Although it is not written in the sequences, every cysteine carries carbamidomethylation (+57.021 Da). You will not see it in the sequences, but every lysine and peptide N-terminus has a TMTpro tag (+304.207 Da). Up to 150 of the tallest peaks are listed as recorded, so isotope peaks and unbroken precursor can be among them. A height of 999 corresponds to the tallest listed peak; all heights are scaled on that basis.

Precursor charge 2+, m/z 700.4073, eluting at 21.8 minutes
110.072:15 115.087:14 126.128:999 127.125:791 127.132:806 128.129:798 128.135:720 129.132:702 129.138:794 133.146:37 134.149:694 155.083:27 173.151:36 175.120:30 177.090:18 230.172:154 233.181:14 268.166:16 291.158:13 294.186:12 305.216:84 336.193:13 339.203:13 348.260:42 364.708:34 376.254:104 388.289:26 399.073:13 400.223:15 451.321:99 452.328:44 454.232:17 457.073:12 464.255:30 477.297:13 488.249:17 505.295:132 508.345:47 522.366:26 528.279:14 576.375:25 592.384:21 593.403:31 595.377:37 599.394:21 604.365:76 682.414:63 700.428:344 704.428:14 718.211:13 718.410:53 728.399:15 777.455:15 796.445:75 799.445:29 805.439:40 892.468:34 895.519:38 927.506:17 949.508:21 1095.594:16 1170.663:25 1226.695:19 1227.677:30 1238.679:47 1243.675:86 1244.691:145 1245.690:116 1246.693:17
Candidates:
1. AEVNSSGK (99%)
Modifications: only the fixed ones; Formula: C47[13C]14H104N12[15N]4O20; Monoisotopic mass: 1398.7964 Da; Mass error: +2.6 ppm; Intensity explained: 82%; Backbone bonds with an ion: 7 of 7; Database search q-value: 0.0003; From protein: Ubiquitin-conjugating enzyme E2 J1 (Ube2j1, Q9JJZ4); Taxon: Mus musculus; Observed mass: 1398.800 Da
Ions assigned:
451.321  y1
508.345  y2
595.377  y3
682.414  y4
796.445  y5
895.519  y6
376.254  b1
505.295  b2
604.365  b3
718.410  b4
805.439  b5
892.468  b6
949.508  b7
348.260  a1
477.297  a2
576.375  a3
305.216  whole tag
126.128  reporter
127.125  reporter
127.132  reporter
128.129  reporter
128.135  reporter
129.132  reporter
129.138  reporter
133.146  reporter
134.149  reporter
452.328  y1 13C

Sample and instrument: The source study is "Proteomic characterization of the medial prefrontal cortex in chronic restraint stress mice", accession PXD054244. Taxon: Mus musculus. Sample conditions: material: medial prefrontal cortex. For digestion, trypsin was used. Data acquired on Orbitrap Fusion Lumos.